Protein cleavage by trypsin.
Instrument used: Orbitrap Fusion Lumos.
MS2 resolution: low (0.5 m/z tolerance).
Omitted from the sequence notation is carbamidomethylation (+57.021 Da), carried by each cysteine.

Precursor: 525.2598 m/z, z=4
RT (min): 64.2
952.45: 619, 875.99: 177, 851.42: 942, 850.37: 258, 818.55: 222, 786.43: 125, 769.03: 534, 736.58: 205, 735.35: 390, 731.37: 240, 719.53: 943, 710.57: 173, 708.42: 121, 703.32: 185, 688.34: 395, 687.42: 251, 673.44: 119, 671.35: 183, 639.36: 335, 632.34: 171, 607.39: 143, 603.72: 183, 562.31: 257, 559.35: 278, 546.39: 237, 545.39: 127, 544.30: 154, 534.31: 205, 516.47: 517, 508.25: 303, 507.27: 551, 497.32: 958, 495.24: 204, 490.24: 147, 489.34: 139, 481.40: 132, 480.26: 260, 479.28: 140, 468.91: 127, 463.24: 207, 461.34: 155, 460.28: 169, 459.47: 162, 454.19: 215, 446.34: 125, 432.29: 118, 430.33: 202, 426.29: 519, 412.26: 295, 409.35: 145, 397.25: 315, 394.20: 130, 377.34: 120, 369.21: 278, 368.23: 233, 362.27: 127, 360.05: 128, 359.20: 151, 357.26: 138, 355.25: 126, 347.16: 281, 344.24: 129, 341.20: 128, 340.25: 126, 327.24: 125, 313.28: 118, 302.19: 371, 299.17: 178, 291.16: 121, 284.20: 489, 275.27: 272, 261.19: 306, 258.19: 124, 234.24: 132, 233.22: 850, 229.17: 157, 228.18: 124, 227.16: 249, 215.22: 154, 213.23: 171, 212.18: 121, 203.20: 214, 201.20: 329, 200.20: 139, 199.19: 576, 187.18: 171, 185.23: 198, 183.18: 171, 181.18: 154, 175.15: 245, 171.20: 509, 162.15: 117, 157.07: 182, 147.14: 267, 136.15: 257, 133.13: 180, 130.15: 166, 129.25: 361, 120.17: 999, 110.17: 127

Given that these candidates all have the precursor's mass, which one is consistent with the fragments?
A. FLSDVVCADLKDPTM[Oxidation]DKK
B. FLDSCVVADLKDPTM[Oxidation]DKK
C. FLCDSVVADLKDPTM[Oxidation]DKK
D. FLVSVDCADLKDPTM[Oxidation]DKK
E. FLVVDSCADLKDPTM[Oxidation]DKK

Answer: A (FLSDVVCADLKDPTM[Oxidation]DKK).

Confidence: very high, 99%
Annotation: immonium F at 120.17, y12^2+ at 719.53, a2 at 233.22, y13^2+ at 769.03, y6 at 735.35, y11^2+ at 639.36, b2 at 261.19, y2 at 275.27, y1 at 147.14, y7 at 850.37, b5 at 562.31, y14^2+ at 818.55, b4 at 463.24, y10^2+ at 603.72, y15^2+ at 875.99, b5-H2O at 544.30